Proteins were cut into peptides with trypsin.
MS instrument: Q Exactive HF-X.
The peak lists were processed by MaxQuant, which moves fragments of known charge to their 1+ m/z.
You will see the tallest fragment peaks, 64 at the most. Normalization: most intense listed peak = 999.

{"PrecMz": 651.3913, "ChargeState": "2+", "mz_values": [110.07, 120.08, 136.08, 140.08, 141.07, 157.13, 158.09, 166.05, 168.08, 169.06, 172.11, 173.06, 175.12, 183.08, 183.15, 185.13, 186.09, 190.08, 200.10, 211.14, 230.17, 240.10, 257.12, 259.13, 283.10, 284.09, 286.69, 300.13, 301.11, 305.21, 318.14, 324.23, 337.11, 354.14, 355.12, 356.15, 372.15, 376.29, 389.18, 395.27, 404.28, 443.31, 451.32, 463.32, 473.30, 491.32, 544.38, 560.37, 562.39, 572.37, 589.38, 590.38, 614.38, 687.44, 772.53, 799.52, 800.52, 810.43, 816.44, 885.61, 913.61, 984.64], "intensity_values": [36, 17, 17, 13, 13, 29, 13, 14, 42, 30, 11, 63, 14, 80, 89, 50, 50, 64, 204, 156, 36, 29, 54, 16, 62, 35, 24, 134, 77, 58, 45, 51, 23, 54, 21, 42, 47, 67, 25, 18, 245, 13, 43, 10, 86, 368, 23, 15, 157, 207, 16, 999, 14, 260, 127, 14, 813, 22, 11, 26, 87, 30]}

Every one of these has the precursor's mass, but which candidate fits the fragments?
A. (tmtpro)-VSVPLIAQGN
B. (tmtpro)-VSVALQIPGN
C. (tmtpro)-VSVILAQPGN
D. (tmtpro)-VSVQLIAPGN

A, namely (tmtpro)-VSVPLIAQGN. Matched b and y fragment ions: 10 for A, 4 for B, 4 for C and 4 for D.

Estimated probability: 0.99
Explained peaks:
y2	190.08
y3	318.14
y4	389.18
b1	404.28
b2	491.32
b3	590.38
b4	687.44
b5	800.52
b6	913.61
b7	984.64
y2-NH3	173.06
y3-H2O	300.13
y3-NH3	301.11
y4-NH3	372.15
b2-H2O	473.30
b3-H2O	572.37
a1	376.29
a2	463.32
a3	562.39
a5	772.53
a6	885.61
IA-CO internal	157.13
QG-CO internal	158.09
AQ-CO internal	172.11
PL-CO internal	183.15
IA internal	185.13
QG internal	186.09
AQ internal	200.10
PL internal	211.14
AQG internal	257.12
PLI internal	324.23
PLIA internal	395.27
whole tag	305.21